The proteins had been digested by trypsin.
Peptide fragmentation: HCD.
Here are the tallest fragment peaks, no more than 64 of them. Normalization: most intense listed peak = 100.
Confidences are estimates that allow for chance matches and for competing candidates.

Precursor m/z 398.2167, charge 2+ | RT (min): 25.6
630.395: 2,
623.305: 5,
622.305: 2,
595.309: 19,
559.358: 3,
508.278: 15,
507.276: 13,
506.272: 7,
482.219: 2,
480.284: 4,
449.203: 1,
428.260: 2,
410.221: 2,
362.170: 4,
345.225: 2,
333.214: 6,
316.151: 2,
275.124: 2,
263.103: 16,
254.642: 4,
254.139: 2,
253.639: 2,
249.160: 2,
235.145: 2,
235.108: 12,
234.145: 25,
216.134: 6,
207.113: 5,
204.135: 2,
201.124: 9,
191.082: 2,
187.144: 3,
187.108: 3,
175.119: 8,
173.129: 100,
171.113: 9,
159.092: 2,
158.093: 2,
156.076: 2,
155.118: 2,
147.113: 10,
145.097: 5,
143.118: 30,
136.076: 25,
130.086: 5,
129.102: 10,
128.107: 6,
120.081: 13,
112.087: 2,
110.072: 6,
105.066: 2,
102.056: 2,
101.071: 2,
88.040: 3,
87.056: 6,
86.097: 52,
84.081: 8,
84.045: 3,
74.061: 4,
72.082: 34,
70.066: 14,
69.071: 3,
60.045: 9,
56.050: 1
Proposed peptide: SIDFVSK (secure)
Molecular formula: C36H58N8O12; Calculated monoisotopic mass: 794.4174 Da; Backbone bonds with an ion: 5 of 6; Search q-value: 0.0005; Neutral mass: 794.419 Da
Assignments:
173.13 a2
86.10 imm L/I
72.08 imm V
234.15 y2
595.31 y5
263.10 internal DF
120.08 imm F
235.11 internal DF-CO
147.11 y1
129.10 y1-H2O
201.12 b2
60.05 a1
84.08 imm K-NH3
333.21 y3
216.13 y2-H2O
130.09 y1-NH3
480.28 y4
362.17 internal DFV
88.04 imm D
187.11 internal VS
316.15 b3
449.20 internal DFVS